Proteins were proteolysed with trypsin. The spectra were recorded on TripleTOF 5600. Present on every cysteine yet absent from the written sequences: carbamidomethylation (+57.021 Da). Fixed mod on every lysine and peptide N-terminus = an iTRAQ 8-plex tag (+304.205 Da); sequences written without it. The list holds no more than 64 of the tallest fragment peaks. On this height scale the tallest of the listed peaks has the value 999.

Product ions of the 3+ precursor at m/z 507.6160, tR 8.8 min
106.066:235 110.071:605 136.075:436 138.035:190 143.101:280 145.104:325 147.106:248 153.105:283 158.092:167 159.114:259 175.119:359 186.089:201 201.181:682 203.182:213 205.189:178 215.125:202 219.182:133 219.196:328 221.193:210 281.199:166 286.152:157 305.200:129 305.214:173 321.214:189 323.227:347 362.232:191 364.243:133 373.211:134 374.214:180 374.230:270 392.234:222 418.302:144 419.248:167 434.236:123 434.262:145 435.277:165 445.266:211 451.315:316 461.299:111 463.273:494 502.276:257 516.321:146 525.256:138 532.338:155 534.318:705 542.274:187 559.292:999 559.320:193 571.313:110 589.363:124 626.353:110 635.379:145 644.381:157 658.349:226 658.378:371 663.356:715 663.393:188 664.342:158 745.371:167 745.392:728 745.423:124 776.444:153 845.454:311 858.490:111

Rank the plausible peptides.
{"SAAELSVGQAQR": "very strong, 99%"}

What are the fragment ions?
y1-NH3+ at 158.092, y1+ at 175.119, y2-NH3+ at 286.152, cleaved tag at 305.214, a1+ at 364.243, y3+ at 374.214, b2-H2O+ at 445.266, b2+ at 463.273, y4+ at 502.276, b3+ at 534.318, y5-NH3+ at 542.274, y5+ at 559.292, b4+ at 663.356, y7+ at 745.392, b5+ at 776.444, b6-H2O+ at 845.454

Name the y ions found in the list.
y1, y3, y4, y5 and y7.